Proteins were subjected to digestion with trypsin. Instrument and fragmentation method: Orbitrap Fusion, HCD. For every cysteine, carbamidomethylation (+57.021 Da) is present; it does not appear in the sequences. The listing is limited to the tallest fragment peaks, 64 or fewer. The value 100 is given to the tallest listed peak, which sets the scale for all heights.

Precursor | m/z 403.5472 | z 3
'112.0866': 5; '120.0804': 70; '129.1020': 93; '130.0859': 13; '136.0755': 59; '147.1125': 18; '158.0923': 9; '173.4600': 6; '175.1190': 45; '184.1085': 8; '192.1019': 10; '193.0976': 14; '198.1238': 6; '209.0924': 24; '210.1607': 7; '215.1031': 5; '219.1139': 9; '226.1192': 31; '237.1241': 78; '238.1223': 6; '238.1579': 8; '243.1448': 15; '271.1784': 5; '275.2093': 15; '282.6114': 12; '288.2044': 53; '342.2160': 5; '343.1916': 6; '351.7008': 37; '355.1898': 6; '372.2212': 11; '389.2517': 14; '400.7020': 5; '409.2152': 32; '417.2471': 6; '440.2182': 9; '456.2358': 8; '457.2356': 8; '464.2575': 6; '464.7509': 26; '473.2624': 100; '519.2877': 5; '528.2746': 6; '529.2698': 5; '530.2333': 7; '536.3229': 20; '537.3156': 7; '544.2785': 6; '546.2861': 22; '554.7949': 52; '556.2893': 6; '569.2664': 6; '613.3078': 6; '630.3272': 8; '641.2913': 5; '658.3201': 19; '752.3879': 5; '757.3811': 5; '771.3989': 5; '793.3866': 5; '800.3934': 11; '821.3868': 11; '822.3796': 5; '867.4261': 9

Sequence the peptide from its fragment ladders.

Given a precursor m/z of 403.5472 and a charge of 3+, the neutral mass equals 1207.620 Da.

y ions read from the C-terminal end; the starting point is water plus a proton (19.018):
y1 147.1125: +128.0947 = K
y2 275.2093: +128.0968 = K
y3 389.2517: +114.0424 = N
y4 536.3229: +147.0712 = F
y6 752.3879: +216.0650 = tentatively D + T, or E + S, order unknown
y7 867.4261: +115.0382 = D
How far from the last y ion to MH+? 341.20 = residues left unassigned

b ions in order from the N-terminus, measured from a proton (1.007):
b2 243.1448: +242.1375 = tentatively E + L/I, or K + N, order unknown
b3 342.2160: +99.0712 = V
b4 457.2356: +115.0196 = D
b5 544.2785: +87.0429 = S

Given the precursor mass, the b ion at 544.2785 and the y ion at 536.3229 break bonds that are 129.03 apart: E

So far the sequence reads <242.1375>VDSEFNKK, with masses in place of the unread parts.

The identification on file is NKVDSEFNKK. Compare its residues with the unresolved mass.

NK weighs 242.138, for the gap of 242.1375.
The whole peptide comes to 1207.620 Da, against 1207.620 measured.

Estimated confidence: confident
Matched peaks: {"129.1020": "y1-H2O", "120.0804": "imm(F)", "226.1192": "b2-NH3", "536.3229": "y4", "147.1125": "y1", "275.2093": "y2", "243.1448": "b2", "389.2517": "y3", "130.0859": "y1-NH3", "372.2212": "y3-NH3", "440.2182": "b4-NH3", "867.4261": "y7", "457.2356": "b4", "544.2785": "b5", "519.2877": "y4-NH3", "342.2160": "b3", "752.3879": "y6"}